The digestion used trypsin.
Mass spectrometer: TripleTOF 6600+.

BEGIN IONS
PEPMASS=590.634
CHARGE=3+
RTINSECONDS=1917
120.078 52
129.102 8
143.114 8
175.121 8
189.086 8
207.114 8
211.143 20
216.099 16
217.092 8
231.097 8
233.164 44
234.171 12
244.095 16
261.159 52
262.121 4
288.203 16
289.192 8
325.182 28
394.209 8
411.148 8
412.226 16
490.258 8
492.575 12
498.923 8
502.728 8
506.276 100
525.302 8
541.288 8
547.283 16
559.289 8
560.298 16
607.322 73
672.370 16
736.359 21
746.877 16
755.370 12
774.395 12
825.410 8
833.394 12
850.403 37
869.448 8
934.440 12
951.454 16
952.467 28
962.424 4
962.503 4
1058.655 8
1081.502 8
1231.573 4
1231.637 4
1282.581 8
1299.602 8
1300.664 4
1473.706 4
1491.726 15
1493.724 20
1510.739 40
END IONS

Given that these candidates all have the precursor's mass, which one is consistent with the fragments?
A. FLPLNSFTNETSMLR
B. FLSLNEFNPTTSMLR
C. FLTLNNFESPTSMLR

Option A. b and y ions matched: 11 for A, 6 for B and 6 for C.

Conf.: 0.99
Fragment assignments: 175.121 -> y1; 288.203 -> y2; 506.276 -> y4; 607.322 -> y5; 736.359 -> y6; 850.403 -> y7; 951.454 -> y8; 1299.602 -> y11; 755.370 -> y13^2+; 261.159 -> b2; 672.370 -> b6; 833.394 -> y7-17; 934.440 -> y8-17; 1081.502 -> y9-17; 1282.581 -> y11-17; 1491.726 -> y13-18; 233.164 -> a2; 189.086 -> internal TS; 211.143 -> internal LP; 216.099 -> internal TN; 231.097 -> internal ET; 559.289 -> internal PLNSF; 120.078 -> imm. F